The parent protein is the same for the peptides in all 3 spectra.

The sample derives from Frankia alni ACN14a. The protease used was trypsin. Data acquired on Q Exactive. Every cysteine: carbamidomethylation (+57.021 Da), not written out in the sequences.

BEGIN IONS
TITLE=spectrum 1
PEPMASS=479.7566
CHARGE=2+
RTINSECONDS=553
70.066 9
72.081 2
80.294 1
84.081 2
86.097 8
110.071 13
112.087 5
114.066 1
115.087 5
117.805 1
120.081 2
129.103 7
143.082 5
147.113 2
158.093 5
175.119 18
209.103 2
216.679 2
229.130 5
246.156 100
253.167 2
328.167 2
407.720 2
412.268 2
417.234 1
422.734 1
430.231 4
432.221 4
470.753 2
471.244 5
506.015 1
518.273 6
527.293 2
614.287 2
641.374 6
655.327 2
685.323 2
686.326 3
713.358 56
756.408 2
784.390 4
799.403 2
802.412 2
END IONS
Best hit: AALRDADAR
Match probability: 99%
Alternatives: none found
Ions assigned: 86.097 is Imm-L/I, 112.087 is Imm-R-NH3, 115.087 is a2, 143.082 is b2, 158.093 is y1-NH3, 175.119 is y1, 229.130 is y2-NH3, 246.156 is y2, 412.268 is b4, 432.221 is y4, 470.753 is precursor-H2O 2+, 471.244 is precursor-NH3 2+, 527.293 is b5, 686.326 is y6-NH3, 713.358 is b7, 784.390 is b8, 799.403 is y7-NH3

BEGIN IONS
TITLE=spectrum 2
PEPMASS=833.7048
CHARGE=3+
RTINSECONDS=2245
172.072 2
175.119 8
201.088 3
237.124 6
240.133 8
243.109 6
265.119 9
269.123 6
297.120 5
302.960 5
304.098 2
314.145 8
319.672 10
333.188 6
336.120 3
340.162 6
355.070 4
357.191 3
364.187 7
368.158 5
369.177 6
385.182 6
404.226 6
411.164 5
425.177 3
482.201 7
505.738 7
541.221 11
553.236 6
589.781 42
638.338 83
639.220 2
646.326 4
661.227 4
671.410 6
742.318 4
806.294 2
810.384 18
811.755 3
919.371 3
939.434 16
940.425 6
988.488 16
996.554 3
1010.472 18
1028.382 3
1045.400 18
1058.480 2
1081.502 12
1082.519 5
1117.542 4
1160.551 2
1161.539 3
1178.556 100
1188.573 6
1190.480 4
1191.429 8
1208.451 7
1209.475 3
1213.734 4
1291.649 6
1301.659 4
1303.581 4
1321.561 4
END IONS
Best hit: AAGNAGGAGDMGDYLPAAEGDPHASAR
Match probability: 99%
Alternatives: none found
Ions assigned: 172.072 is int(GN), 175.119 is y1, 201.088 is int(AE), 240.133 is int(PAA), 243.109 is int(AGN), 297.120 is b4-NH3, 304.098 is int(GDM), 314.145 is b4, 319.672 is y6 2+, 333.188 is y3, 336.120 is int(GDY), 357.191 is a5, 368.158 is b5-NH3, 369.177 is int(PAAE), 385.182 is b5, 404.226 is y4, 425.177 is b6-NH3, 482.201 is b7-NH3, 505.738 is y10 2+, 553.236 is b8-NH3, 589.781 is y12 2+, 638.338 is y6, 646.326 is y13 2+, 742.318 is b10, 810.384 is y8, 939.434 is y9, 1010.472 is y10, 1028.382 is b13-NH3, 1045.400 is b13, 1081.502 is y11, 1160.551 is y12-H2O, 1161.539 is y12-NH3, 1178.556 is y12, 1191.429 is b14-NH3, 1208.451 is b14, 1291.649 is y13, 1321.561 is b15
Looks chimeric with: TYVIAEPCVDVKDR (2+), giving 265.119 is b2, 364.187 is b3, 988.488 is y8, 1188.573 is y10, 1301.659 is y11

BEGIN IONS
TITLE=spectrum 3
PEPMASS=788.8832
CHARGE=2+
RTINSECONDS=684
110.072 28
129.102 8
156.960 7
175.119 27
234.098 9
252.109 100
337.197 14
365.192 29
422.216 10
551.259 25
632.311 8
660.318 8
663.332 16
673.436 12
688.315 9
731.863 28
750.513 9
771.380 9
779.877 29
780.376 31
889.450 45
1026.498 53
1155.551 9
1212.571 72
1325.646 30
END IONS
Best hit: GGHLGEHGSLNAGQSR
Match probability: 99%
Alternatives: none found
Ions assigned: 110.072 is Imm-H, 175.119 is y1, 234.098 is b3-H2O, 252.109 is b3, 337.197 is a4, 365.192 is b4, 422.216 is b5, 551.259 is b6, 632.311 is y6, 660.318 is a7, 663.332 is y13 2+, 688.315 is b7, 731.863 is y14 2+, 779.877 is precursor-H2O 2+, 780.376 is precursor-NH3 2+, 889.450 is y9, 1026.498 is y10, 1155.551 is y11, 1212.571 is y12, 1325.646 is y13

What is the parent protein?
Nucleotide pyrophosphatase (FRAAL6035, Q0RD15).

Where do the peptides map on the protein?
GGHLGEHGSLNAGQSR (164-179), AAGNAGGAGDMGDYLPAAEGDPHASAR (370-396), AALRDADAR (455-463).

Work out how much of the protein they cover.
That is 52 of 542 residues, so 10%.